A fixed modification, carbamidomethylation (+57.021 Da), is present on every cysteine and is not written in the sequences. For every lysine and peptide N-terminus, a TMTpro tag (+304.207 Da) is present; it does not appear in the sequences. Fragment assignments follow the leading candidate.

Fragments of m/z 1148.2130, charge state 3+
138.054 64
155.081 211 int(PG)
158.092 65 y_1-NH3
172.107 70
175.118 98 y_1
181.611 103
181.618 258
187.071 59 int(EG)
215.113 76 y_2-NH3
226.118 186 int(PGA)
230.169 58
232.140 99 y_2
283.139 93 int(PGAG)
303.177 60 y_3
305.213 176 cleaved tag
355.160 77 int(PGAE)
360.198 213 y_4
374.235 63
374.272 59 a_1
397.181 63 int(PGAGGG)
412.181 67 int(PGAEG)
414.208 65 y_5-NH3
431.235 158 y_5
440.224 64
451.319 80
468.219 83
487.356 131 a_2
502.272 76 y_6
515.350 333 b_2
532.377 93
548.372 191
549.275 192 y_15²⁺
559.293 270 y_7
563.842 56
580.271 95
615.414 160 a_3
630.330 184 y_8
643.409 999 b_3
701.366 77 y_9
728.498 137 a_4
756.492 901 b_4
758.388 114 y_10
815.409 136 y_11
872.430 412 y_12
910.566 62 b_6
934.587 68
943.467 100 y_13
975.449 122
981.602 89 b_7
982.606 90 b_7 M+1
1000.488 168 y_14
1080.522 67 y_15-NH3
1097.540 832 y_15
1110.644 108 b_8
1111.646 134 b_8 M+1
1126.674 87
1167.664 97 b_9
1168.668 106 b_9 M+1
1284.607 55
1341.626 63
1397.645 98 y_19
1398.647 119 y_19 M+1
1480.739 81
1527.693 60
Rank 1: PLQLPGAEGPAIS[+79.9663]DGEEGGGEPGAGGGAAGAAGAGR (prob. 99%)
Elemental formula: C134[13C]7H226N41[15N]2O55P
Monoisotopic mass: 3441.6123 Da
Error: +1.4 ppm
Bonds covered: 23 of 35
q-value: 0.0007
Taxon: Homo sapiens
Measured neutral mass: 3441.617 Da

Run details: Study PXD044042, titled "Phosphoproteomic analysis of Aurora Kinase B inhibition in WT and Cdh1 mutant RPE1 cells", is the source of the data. The sample derives from Homo sapiens. Recorded for this sample: strain: RPE1; material: cells; tmt mix: wild type and Cdh1 mutant, barasertib and untreated. Peptides were produced with trypsin as the protease. Instrument used: Orbitrap Eclipse. Fragmentation used: HCD.